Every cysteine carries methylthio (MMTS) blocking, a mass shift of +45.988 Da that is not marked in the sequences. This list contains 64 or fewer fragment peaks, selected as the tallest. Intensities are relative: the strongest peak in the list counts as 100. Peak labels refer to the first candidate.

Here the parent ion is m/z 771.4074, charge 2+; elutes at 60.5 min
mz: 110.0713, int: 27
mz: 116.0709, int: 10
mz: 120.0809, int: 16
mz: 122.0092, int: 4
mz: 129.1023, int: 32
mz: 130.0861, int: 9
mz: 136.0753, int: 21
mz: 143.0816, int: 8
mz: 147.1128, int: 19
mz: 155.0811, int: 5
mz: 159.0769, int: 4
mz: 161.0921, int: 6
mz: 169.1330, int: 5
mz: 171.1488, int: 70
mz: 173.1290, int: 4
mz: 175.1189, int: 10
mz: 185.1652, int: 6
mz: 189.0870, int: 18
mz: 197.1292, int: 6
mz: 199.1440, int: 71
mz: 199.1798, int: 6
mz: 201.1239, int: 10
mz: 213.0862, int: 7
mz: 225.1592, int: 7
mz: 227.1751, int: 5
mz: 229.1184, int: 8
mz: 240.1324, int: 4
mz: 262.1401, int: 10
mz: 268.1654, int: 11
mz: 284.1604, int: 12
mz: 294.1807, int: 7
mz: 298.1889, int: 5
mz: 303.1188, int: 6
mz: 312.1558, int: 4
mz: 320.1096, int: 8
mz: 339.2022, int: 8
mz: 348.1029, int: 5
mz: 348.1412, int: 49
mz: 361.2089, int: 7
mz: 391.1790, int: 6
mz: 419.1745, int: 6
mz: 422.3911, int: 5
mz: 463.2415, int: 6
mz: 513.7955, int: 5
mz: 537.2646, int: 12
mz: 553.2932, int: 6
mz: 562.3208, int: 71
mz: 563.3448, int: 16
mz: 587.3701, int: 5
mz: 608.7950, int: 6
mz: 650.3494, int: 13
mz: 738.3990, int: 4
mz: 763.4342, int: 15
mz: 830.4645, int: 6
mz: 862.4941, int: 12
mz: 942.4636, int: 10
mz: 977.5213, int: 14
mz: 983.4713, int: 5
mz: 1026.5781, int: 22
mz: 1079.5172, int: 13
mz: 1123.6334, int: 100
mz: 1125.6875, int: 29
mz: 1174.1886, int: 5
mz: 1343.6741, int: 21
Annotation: 147.1128 (y1 +K), 262.1401 (y2 +D), 361.2089 (y3 +V), 587.3701 (y5 +IL), 830.4645 (y7 +QD), 1026.5781 (y9 +PV), 513.7955 (y9^2), 1123.6334 (y10 +P), 562.3208 (y10^2), 1343.6741 (y12 +CA), 199.1440 (b2 +VV), 348.1412 (b3 +C), 419.1745 (b4 +A), 129.1023 (y1-H2O), 130.0861 (y1-NH3), 171.1488 (a2), 169.1330 (int. PV-CO), 197.1292 (int. PV), 199.1798 (int. IL-CO), 201.1239 (int. DI-CO), 227.1751 (int. IL), 229.1184 (int. DI), 294.1807 (int. PPV), 320.1096 (int. VCA), 537.2646 (int. PPVQD), 650.3494 (int. PPVQDI)
Possible identities: {"VVCAPPVQDILVDK": "firm, 99%"}
Mods: only the fixed ones; Calculated monoisotopic mass: 1540.7993 Da; Explained intensity: 62%; Protein: CLIP domain-containing serine protease 2-like (LOC108253152, A0A3Q0JAS5); Order not fixed by the main ion series: P6-V7, Q8-D9

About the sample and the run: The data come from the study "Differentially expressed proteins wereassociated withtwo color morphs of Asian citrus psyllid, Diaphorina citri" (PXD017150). This sample is of Diaphorina citri origin. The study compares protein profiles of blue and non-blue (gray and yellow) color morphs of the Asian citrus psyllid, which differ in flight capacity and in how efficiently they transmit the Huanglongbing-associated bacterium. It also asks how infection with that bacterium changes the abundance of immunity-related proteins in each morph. Whole psyllids cryoground, TCA/acetone precipitation, urea/TEAB resuspension, DTT reduction, MMTS alkylation, trypsin digestion, MCX SPE cleanup; LC-MS/MS on a Q Exactive. The peptides come from proteins digested with trypsin. Note that the instrument was Q Exactive.